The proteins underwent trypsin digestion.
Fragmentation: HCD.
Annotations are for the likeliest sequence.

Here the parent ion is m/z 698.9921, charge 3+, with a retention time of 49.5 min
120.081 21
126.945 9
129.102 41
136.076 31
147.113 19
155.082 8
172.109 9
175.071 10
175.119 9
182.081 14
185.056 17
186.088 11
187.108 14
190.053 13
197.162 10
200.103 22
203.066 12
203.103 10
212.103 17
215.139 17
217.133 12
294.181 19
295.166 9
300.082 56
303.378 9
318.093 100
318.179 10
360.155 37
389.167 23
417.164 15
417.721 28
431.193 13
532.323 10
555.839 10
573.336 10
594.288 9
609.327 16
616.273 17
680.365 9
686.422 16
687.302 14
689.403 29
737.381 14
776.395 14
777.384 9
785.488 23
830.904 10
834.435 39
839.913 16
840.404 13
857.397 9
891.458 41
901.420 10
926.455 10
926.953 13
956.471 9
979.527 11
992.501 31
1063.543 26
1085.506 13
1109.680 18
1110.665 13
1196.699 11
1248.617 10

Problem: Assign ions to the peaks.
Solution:
147.113  y1 +K
294.181  y2 +F
609.327  y5 +SVE
680.365  y6 +A
737.381  y7 +G
834.435  y8 +P
417.721  y8 2+
891.458  y9 +G
992.501  y10 +T
1063.543  y11 +A
1248.617  y13 +GQ
839.913  y17 2+
203.066  b2 +DS
318.093  b3 +D
417.164  b4 +V
129.102  y1-H2O
830.904  y17-H2O 2+
185.056  b2-H2O
300.082  b3-H2O
175.071  a2
389.167  a4
155.082  int GP
172.109  int QA-CO
186.088  int GQ
187.108  int SV
200.103  int QA
212.103  int GPG
360.155  int PFD
431.193  int PFDA
616.273  int PFDAGQ
120.081  imm(F)

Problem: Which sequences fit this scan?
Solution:
1) DSDVPFDAGQATGPGASVEFK	0.99

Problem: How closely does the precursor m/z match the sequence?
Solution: The calculated m/z comes out at 698.9920, for an error of +0.1 ppm.

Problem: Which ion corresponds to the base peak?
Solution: m/z 318.093 represents b3, namely the first 3 residues (DSD), charge 1+.